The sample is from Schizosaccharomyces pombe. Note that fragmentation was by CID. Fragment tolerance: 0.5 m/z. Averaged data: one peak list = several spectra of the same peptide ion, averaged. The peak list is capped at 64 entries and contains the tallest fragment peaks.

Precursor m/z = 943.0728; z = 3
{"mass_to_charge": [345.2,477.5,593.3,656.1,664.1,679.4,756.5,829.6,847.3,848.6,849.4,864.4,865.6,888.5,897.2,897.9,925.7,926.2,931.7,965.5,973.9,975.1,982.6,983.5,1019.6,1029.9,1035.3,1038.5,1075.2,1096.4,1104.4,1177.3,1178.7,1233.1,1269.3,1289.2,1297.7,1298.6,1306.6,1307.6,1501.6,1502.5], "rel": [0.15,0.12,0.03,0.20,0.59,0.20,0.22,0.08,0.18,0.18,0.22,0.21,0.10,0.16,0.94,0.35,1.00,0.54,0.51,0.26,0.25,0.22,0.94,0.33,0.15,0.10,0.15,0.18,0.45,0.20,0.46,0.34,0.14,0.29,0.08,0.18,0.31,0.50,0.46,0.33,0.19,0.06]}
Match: SQEEFNENGPPSGQPNGHIESDNESK
Confidence: 0.99
Also possible: none close
PTMs: none
Molecular formula: C115H171N35O49
Theoretical neutral mass: 2826.1965 Da
Explained intensity: 66%
Bonds covered: 12 of 25
From protein: Chromatin-associated protein swi6 (swi6, P40381)
Protein positions: 192-217
Protein's organism: Schizosaccharomyces pombe
Order taken from the database: S1-Q2, N6-E7, P11-S12, G13-Q14, P15-E20, S21-D22, N23-E24, S25-K26
Interpreted peaks:
345.2: b3 or y3-18
477.5: y4
593.3: a5
664.1: y12^2+
679.4: y6
756.5: y14^2+
847.3: b7-17
848.6: y16^2+
864.4: b7
865.6: b7 13C
897.2: y17^2+
925.7: y18^2+
973.9: y19-17^2+ or y19-18^2+
982.6: y19^2+
1035.3: b9
1075.2: b20^2+
1104.4: y21^2+
1177.3: y22^2+
1233.1: b23^2+ or y23-18^2+
1297.7: b24^2+
1298.6: b12-18
1306.6: y24^2+
1501.6: b14
1502.5: b14 13C